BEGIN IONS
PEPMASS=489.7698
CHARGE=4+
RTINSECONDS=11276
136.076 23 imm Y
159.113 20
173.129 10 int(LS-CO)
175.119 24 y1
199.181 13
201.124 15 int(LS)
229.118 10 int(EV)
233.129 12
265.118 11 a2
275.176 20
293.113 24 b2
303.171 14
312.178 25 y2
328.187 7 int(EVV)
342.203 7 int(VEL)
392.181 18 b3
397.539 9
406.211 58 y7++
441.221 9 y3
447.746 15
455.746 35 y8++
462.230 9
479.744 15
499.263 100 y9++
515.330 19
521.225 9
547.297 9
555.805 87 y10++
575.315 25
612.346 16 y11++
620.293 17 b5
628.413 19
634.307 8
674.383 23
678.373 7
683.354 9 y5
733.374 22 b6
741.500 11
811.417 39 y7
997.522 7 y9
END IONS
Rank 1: YEVVELLLSVGANKEHR - confident
Modified residues: none
Chemical formula: C87H142N24O27
Calculated mass: 1955.0476 Da
Explained intensity: 69%
Cleavages seen: 12 of 16
Neutral mass: 1955.050 Da

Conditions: The origin of the sample is Drosophila melanogaster. Sample conditions: strain: S2R+; material: cells; genotype: control knockdown (lacZ dsRNA). Peptides were produced with trypsin as the protease. Data were collected with HCD fragmentation on Q Exactive Plus.